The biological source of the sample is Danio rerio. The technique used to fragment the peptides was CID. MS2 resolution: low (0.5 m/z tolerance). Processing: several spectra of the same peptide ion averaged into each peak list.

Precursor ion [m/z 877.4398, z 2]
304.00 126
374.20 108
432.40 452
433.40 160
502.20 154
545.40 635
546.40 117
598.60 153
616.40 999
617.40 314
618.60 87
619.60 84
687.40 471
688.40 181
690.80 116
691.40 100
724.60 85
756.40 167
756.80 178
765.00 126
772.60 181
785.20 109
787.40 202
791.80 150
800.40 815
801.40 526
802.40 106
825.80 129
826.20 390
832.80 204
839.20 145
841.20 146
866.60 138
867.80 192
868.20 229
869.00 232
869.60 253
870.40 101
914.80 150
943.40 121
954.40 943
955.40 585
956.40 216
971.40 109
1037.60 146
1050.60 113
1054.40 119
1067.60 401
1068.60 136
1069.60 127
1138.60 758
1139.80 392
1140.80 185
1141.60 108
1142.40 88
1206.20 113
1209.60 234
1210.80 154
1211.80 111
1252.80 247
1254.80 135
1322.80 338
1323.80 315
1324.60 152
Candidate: Q[Gln->pyro-Glu]MMQNPQILAALQER
Conf.: 99%
Other possibilities: none found
Modifications: cyclisation to pyroglutamate on Q1
Molecular formula: C74H124N22O23S2
Backbone bonds with an ion: 7 of 14
Order not shown by the fragments: Q1-M3, N5-I8, Q13-R15
Assigned peaks: 374.20 -> b3; 432.40 -> y3; 433.40 -> y3 isotope; 502.20 -> b4; 545.40 -> y4; 546.40 -> y4 isotope; 616.40 -> y5; 617.40 -> y5 isotope; 687.40 -> y6; 688.40 -> y6 isotope; 800.40 -> y7; 801.40 -> y7 isotope; 954.40 -> b8; 955.40 -> b8 isotope; 1050.60 -> b9-NH3; 1067.60 -> b9; 1068.60 -> b9 isotope; 1138.60 -> b10 or y10; 1209.60 -> b11; 1252.80 -> y11; 1322.80 -> b12; 1323.80 -> b12 isotope